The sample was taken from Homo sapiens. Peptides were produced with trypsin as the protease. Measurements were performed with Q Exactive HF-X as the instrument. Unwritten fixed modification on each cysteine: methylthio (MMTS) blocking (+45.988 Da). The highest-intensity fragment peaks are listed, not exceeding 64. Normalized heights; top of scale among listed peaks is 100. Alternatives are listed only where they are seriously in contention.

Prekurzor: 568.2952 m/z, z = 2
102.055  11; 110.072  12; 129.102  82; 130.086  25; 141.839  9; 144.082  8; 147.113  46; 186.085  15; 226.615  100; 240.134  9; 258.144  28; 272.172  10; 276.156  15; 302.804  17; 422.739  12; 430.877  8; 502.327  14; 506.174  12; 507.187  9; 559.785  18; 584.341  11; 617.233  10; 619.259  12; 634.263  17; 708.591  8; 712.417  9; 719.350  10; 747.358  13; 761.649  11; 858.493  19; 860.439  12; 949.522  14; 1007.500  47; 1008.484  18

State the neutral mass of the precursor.
1134.576 Da, which is the difference m/z − 1.00728 multiplied by 2.

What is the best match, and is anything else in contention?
{"KCEQVLIEK": "very high"}

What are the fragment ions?
ion	m/z
Imm-E	102.055
y1-H2O+	129.102
y1-NH3+	130.086
y1+	147.113
y2-H2O+	258.144
y2+	276.156
y4+	502.327
CEQV internal	506.174
precursor-NH3++	559.785
b5-NH3+	617.233
b5+	634.263
y6-NH3+	712.417
b6+	747.358
y7+	858.493
b7+	860.439
y8+	1007.500